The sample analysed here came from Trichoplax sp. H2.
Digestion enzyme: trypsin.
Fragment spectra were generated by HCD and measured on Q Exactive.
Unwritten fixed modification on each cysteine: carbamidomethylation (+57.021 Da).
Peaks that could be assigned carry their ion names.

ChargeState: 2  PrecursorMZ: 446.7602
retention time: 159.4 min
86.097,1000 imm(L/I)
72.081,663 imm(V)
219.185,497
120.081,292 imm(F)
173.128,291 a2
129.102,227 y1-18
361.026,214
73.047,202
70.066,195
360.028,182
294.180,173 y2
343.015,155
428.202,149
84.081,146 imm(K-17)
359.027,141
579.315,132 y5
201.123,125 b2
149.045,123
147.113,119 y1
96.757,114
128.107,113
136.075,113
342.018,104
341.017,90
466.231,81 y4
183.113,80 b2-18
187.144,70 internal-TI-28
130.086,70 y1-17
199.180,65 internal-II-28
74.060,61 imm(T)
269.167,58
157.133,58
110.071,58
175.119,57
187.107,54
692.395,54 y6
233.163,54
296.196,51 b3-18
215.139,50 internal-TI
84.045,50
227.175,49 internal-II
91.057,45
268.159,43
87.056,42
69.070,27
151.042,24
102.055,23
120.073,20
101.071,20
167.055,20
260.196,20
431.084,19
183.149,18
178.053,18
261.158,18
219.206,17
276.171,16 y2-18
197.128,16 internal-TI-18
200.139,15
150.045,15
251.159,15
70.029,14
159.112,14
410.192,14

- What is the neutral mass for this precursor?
  Taking the proton mass 1.00728 off the m/z and then multiplying by 2 gives 891.506 Da.

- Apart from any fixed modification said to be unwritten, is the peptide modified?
  None to report.

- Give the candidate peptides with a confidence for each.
  VTIIGDFK
Chance of being right: 99%

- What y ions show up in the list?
  y1, y2, y4, y5 and y6.

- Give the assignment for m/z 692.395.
  The peak at m/z 692.395 is assigned to y6, which represents the last 6 residues (IIGDFK), charge 1+.

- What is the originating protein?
  Expressed protein (TRIADDRAFT_63667, B3RPG0, Trichoplax adhaerens), residues 82 to 89.

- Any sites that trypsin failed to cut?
  Missed cleavages: none.